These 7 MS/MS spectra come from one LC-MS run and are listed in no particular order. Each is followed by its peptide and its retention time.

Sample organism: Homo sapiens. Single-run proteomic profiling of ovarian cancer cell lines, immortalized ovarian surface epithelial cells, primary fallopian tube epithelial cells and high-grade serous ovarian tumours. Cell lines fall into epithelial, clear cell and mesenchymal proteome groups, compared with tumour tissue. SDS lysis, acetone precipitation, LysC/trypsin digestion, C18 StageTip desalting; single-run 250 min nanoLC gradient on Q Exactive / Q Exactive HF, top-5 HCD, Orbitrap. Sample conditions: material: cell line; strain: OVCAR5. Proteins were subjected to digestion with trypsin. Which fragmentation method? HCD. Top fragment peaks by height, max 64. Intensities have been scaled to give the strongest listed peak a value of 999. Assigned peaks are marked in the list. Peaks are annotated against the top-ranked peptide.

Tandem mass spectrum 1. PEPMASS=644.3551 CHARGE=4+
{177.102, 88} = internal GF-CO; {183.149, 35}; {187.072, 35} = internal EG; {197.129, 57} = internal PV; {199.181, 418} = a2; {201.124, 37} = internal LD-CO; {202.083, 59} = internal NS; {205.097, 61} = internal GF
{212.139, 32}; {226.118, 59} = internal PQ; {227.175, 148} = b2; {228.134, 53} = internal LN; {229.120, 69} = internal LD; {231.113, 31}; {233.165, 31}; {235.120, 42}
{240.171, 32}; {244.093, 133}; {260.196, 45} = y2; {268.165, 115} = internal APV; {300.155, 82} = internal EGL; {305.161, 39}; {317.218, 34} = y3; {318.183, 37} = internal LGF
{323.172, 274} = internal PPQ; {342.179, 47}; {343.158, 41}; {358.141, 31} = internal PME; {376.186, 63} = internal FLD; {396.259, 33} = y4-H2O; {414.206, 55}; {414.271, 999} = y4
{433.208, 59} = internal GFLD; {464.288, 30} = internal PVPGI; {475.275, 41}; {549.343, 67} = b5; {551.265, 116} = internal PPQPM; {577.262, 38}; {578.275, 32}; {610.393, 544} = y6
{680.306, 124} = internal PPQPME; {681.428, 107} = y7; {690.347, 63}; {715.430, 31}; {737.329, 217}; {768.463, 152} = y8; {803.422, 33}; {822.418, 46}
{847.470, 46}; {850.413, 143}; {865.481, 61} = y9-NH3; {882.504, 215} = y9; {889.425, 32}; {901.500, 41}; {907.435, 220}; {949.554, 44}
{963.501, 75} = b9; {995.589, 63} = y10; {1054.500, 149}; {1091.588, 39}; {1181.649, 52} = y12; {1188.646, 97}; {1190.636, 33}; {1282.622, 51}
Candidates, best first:
- IIPPQPMEGLGFLDALNSAPVPGIK: 99%
RT (min): 242.4

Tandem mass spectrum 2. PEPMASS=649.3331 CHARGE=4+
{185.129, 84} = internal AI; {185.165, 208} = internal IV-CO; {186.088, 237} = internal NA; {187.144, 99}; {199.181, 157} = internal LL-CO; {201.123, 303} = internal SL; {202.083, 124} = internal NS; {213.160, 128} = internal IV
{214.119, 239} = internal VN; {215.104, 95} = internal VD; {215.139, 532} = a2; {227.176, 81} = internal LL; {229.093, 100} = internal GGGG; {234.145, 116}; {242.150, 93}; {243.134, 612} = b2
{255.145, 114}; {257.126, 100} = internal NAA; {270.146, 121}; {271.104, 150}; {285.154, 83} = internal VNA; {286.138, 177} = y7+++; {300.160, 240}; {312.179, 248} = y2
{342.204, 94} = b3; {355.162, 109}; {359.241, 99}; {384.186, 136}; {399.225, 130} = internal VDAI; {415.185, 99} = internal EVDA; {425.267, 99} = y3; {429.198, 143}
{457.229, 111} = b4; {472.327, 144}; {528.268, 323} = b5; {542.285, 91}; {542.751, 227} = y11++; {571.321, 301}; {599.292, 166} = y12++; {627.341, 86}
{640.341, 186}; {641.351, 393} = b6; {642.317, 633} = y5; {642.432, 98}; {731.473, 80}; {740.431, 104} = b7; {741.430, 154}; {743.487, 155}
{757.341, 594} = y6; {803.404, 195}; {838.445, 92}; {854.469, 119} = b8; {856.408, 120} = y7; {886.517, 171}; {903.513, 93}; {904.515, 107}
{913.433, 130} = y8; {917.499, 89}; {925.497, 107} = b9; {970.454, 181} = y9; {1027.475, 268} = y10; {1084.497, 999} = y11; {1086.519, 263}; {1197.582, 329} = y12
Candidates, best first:
- LEVDAIVNAANSSLLGGGGVDGC[+57.0215]IHR: 99%
RT (min): 195.6

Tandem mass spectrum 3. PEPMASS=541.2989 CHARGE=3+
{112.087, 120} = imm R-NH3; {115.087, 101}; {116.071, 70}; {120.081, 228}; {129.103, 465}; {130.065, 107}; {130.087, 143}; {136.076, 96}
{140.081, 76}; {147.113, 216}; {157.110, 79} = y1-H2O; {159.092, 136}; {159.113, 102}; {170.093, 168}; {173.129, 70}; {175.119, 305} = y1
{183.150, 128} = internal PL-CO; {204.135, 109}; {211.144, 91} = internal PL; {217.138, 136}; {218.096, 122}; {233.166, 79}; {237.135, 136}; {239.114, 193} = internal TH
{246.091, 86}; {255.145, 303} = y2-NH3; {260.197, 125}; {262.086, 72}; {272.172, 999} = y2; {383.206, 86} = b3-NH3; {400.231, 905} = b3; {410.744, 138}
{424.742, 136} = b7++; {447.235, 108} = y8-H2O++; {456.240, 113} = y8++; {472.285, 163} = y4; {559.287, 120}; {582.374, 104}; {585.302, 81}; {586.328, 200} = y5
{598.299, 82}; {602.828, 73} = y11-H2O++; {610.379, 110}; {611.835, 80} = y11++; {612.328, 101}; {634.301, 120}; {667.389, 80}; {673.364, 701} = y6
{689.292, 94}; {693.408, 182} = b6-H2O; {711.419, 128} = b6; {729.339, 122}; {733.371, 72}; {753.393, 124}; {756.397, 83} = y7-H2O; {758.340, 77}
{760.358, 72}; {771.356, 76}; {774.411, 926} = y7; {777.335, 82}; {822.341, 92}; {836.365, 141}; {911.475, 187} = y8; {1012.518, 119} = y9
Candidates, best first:
- RKDPLTHTSNSLPR: 99%
RT (min): 28.4

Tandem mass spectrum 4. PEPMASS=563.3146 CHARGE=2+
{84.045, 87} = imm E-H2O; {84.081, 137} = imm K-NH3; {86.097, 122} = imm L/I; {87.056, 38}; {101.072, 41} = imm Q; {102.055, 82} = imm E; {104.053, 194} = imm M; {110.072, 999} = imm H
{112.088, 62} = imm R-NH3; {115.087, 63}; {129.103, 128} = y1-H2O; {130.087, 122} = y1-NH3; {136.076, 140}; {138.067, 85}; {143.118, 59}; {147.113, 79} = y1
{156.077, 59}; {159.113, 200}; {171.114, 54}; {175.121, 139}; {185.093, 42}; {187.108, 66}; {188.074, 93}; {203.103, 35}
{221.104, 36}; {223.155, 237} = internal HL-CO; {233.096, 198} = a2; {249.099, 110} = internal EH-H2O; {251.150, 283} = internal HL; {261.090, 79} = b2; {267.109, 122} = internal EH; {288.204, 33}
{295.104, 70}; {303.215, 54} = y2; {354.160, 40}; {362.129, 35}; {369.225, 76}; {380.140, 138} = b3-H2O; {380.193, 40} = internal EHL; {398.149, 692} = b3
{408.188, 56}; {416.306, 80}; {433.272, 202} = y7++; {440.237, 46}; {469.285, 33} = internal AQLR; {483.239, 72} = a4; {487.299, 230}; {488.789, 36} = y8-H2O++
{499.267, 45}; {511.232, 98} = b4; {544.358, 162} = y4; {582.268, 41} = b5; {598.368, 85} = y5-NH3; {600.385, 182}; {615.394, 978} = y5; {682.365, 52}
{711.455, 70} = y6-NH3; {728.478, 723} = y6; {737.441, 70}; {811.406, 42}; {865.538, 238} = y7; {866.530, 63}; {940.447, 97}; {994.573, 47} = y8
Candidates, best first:
- MEHLAQLRK: 99%
RT (min): 27.9

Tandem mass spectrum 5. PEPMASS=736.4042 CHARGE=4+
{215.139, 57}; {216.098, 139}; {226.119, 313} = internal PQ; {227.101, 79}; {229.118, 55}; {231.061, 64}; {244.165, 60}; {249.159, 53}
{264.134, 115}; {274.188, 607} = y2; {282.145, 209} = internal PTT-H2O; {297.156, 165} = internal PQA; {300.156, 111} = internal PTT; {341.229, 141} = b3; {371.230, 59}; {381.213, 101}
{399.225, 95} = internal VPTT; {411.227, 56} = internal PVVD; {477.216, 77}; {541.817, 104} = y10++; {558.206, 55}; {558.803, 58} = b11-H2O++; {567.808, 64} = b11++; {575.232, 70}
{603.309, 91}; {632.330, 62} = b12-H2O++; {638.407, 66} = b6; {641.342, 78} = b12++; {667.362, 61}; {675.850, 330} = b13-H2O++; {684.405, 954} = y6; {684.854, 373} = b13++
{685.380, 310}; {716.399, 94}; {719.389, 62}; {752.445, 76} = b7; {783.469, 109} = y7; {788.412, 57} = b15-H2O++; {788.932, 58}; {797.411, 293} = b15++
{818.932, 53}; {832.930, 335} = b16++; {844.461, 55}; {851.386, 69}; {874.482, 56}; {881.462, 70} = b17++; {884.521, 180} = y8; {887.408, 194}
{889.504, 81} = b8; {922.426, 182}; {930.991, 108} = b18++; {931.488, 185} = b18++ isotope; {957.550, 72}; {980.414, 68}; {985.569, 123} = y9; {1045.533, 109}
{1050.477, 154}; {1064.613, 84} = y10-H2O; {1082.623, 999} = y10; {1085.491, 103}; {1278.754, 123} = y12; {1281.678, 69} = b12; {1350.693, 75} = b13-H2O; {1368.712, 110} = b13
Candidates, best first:
- RAIPTVNHSGTFSPQAPVPTTVPVVDVR: 99%
RT (min): 145.5

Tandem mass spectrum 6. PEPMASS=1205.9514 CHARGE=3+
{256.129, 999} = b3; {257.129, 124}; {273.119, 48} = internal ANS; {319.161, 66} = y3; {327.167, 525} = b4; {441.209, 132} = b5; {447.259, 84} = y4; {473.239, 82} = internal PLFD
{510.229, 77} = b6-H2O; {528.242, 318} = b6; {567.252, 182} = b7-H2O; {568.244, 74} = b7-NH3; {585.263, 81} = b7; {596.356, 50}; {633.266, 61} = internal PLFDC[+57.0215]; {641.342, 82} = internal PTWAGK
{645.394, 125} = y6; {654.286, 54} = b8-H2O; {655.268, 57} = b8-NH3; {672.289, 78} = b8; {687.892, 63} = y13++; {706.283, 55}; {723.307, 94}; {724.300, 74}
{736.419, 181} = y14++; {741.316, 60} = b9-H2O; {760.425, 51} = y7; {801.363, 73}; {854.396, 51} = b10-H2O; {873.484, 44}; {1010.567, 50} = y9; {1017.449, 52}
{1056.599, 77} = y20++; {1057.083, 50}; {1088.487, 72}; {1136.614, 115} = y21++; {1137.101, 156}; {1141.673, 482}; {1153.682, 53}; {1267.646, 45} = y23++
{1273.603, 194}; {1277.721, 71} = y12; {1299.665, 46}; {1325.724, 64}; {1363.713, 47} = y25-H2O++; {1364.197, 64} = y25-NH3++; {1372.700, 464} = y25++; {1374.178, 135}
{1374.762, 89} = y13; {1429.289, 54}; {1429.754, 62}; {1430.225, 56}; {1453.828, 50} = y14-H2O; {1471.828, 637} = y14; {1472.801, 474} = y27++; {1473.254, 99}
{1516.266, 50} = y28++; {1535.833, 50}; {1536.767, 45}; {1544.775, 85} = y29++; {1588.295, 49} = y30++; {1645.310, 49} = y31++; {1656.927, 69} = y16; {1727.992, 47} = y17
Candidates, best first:
- [+42.0106]-AAAANSGSSLPLFDC[+57.0215]PTWAGKPPPGLHLDVVKGDK: 99%
RT (min): 202.5

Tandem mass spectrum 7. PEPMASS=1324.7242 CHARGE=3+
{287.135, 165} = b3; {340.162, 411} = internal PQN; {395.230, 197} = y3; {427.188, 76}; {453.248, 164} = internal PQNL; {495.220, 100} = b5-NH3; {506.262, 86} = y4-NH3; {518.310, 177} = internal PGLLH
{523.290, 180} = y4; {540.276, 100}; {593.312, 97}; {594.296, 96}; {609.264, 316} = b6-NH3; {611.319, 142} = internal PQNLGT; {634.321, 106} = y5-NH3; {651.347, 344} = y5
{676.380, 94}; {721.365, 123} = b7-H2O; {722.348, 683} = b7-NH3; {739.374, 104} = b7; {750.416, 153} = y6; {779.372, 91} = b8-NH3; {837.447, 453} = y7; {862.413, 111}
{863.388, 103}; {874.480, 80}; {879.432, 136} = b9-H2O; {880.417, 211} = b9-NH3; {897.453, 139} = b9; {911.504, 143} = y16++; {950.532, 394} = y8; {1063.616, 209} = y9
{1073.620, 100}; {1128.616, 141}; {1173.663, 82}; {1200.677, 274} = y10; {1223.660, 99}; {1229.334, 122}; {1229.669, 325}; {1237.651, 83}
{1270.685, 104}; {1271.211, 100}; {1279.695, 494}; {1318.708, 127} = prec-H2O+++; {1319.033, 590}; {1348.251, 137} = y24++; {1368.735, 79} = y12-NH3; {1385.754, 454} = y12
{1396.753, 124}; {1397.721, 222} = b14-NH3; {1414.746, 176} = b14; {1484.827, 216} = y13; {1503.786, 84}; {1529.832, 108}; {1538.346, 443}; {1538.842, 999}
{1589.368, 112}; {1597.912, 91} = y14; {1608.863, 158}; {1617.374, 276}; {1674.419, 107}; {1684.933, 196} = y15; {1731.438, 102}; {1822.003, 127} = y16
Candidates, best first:
- QASPQNLGTPGLLHPQTSPLLHSLVGQHILSVQQFTK: 99%
RT (min): 206.9